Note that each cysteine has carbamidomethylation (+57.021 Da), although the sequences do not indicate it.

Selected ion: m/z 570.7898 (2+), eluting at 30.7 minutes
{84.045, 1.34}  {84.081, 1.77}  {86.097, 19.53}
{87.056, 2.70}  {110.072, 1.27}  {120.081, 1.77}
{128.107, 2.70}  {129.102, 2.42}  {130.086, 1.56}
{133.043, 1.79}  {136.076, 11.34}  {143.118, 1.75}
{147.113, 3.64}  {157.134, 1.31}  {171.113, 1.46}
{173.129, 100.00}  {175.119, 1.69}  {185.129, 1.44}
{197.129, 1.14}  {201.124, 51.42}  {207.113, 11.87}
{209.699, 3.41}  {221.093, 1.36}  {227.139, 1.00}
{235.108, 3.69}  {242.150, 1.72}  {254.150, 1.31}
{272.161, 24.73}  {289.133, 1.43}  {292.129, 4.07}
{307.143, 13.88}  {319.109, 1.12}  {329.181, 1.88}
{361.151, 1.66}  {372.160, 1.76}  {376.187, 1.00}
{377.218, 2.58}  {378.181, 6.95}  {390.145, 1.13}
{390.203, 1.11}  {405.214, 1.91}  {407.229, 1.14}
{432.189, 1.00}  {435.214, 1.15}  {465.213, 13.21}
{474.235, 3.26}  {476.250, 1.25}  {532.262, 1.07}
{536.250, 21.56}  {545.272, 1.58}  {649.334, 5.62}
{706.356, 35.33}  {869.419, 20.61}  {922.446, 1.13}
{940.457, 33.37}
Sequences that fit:
1. SIAYGIASACK [0.99]
Modified residues: only the fixed ones
Precursor error: +0.5 ppm
Explained intensity: 93%
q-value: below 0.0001
From protein: Enoyl-[acyl-carrier-protein] reductase [NADH] (fabI1, Q0K919)
Location: 19-29
Stretches of unproven order: S1-I2
Peak annotations: 173.129 [a(2)]; 201.124 [b(2)]; 706.356 [y(7)]; 940.457 [y(9)]; 272.161 [b(3)]; 536.250 [y(5)]; 869.419 [y(8)]; 86.097 [imm(L/I)]; 307.143 [y(2)]; 465.213 [y(4)]; 207.113 [AY-CO internal]; 136.076 [imm(Y)]; 378.181 [y(3)]; 649.334 [y(6)]; 292.129 [AYG internal]; 235.108 [AY internal]; 147.113 [y(1)]; 474.235 [b(5)-H2O]; 129.102 [y(1)-H2O]; 405.214 [IAYG internal]; 329.181 [GIAS internal]; 133.043 [imm(C(cam))]; 84.081 [imm(K-NH3)]; 143.118 [GI-CO internal]; 242.150 [GIA internal]; 361.151 [y(3)-NH3]; 130.086 [y(1)-NH3]; 171.113 [GI internal]; 185.129 [IA internal]; 289.133 [y(2)-H2O]; 221.093 [YG internal]; 157.134 [IA-CO internal]; 254.150 [b(3)-H2O]; 435.214 [y(8)^2]; 922.446 [y(9)-H2O]; 390.145 [ASAC internal]; 319.109 [SAC internal]

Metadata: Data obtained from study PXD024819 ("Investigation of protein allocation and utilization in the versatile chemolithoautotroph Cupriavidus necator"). The sample was sourced from Cupriavidus necator H16. Sample conditions: strain: H16 (DSM 428); genome: GCA_000009285.2; material: whole cells; setting: chemostat steady state; medium: minimal medium, ammonium limitation (fructose carbon source); dilution rate: 0.25 per hour. Enzyme: trypsin. Measured on Q Exactive HF (HCD).